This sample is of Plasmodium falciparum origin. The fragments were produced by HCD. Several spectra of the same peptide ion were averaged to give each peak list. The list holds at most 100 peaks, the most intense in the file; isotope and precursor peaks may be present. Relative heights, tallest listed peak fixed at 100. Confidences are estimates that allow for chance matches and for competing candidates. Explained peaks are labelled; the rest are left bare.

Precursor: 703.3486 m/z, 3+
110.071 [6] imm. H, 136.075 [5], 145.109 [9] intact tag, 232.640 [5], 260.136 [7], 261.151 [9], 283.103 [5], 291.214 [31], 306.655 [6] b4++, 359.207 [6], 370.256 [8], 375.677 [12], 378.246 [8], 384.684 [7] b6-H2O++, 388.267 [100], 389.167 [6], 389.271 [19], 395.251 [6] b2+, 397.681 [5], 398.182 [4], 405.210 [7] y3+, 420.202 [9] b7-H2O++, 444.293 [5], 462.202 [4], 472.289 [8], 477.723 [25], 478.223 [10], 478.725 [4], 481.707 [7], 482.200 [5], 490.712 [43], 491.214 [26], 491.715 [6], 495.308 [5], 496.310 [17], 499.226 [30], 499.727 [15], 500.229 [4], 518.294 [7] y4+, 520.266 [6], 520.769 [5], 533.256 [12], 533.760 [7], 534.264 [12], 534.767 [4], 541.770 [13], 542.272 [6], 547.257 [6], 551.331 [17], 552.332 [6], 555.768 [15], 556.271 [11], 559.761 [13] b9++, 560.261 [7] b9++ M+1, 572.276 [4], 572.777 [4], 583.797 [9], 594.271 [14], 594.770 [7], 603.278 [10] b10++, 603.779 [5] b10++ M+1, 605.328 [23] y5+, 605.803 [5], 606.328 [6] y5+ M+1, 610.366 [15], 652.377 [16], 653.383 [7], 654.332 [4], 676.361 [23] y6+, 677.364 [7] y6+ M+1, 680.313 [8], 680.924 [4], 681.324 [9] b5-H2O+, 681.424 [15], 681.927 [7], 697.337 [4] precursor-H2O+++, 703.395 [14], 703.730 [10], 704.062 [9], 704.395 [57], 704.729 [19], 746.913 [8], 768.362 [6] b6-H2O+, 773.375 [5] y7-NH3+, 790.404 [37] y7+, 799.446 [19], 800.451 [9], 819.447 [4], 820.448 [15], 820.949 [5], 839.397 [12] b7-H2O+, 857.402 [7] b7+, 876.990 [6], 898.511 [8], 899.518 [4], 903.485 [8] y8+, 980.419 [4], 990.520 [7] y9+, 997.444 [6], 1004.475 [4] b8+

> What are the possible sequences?
[iTRAQ4plex]-LHC[Carbamidomethyl]GSSAFNSLNASITER (prob. 99%)

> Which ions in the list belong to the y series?
y3, y4, y5, y6, y7, y8 and y9.

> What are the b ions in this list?
b2, b4, b7, b8, b9 and b10.

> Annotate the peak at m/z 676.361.
Identity of m/z 676.361: y6+ - the last 6 residues (ASITER), charge 1+.